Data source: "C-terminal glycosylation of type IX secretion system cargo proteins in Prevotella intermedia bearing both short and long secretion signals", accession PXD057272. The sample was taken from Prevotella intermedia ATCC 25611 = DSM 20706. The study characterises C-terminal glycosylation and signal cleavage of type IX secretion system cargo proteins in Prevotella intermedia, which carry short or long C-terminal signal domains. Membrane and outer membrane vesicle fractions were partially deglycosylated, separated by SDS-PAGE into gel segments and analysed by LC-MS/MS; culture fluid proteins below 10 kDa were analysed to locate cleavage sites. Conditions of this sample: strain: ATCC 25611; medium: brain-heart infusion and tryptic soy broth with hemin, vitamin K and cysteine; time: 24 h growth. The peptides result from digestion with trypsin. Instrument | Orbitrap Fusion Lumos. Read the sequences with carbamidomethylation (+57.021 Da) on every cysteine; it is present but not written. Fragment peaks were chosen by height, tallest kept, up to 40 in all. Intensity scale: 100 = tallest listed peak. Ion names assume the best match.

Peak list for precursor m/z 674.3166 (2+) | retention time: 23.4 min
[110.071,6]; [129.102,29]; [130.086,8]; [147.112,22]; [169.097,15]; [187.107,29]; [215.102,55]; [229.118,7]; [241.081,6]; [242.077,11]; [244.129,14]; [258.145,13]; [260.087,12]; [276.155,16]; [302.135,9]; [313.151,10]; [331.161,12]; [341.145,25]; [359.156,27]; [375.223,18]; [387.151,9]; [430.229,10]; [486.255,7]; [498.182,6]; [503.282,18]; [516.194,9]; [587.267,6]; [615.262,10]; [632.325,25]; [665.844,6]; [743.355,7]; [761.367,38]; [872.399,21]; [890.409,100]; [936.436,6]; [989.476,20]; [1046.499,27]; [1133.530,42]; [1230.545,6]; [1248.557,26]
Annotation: 147.112 y1 +K, 276.155 y2 +E, 375.223 y3 +V, 503.282 y4 +Q, 632.325 y5 +E, 761.367 y6 +E, 890.409 y7 +E, 989.476 y8 +V, 1046.499 y9 +G, 1133.530 y10 +S, 1248.557 y11 +D, 215.102 b2 +VD, 302.135 b3 +S, 359.156 b4 +G, 587.267 b6 +VE, 129.102 y1-H2O, 130.086 y1-NH3, 258.145 y2-H2O, 486.255 y4-NH3, 743.355 y6-H2O, 872.399 y7-H2O, 1230.545 y11-H2O, 341.145 b4-H2O, 187.107 a2, 331.161 a4, 229.118 int VE, 242.077 int DSG-H2O, 244.129 int SGV, 260.087 int DSG, 387.151 int EEQ, 516.194 int EEEQ
Top candidate: VDSGVEEEQVEK, secure
Intensity explained: 90%
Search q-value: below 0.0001
Observed mass: 1346.619 Da
Order not fixed by the main ion series: none